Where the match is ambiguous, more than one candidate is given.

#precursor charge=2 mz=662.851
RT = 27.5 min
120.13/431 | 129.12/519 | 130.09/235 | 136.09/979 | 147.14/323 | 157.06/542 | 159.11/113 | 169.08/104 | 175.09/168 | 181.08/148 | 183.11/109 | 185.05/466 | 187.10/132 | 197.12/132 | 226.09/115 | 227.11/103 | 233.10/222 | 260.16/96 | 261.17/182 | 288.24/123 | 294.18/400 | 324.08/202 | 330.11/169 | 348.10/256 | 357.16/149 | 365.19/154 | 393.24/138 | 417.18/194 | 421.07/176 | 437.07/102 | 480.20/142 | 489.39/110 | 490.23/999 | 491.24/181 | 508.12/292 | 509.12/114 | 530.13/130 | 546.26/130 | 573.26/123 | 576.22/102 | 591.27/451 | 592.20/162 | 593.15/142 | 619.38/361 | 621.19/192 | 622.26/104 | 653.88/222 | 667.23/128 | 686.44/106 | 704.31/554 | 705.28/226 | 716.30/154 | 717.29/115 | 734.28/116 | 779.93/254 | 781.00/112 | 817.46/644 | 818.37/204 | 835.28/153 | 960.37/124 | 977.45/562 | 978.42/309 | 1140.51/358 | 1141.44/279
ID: SPYC(cam)ILTPVFK
Posterior probability: 99%
Modifications: carbamidomethylation on C4 | Molecular formula: C63H97N13O16S | Theoretical neutral mass: 1323.6897 Da | Explained intensity: 72% | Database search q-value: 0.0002 | Protein's organism: Drosophila melanogaster
Peak assignments:
immonium F: 120.13
y1-H2O: 129.12
immonium Y: 136.09
y1: 147.14
a2: 157.06
b2: 185.05
y2: 294.18
b3-H2O: 330.11
b3: 348.10
y3: 393.24
a4 or y8-H2O 2+: 480.20
y8 2+: 489.39
y4: 490.23
y4 isotope: 491.24
b4: 508.12
b4 isotope: 509.12
y5-H2O: 573.26
y5: 591.27
y5 isotope: 592.20
y10 2+: 619.38
b5: 621.19
b5 isotope: 622.26
prec-H2O 2+: 653.88
y6: 704.31
y6 isotope: 705.28
b6-H2O: 716.30
b6: 734.28
y7: 817.46
y7 isotope: 818.37
b7: 835.28
y8: 977.45
y8 isotope: 978.42
y9: 1140.51
y9 isotope: 1141.44

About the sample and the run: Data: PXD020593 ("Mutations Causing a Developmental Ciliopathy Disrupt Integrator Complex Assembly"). Species in the dataset: Drosophila melanogaster and Homo sapiens. The protease here was trypsin. Data were collected on Orbitrap Fusion. The fragment scans are low resolution (about ±0.5 m/z).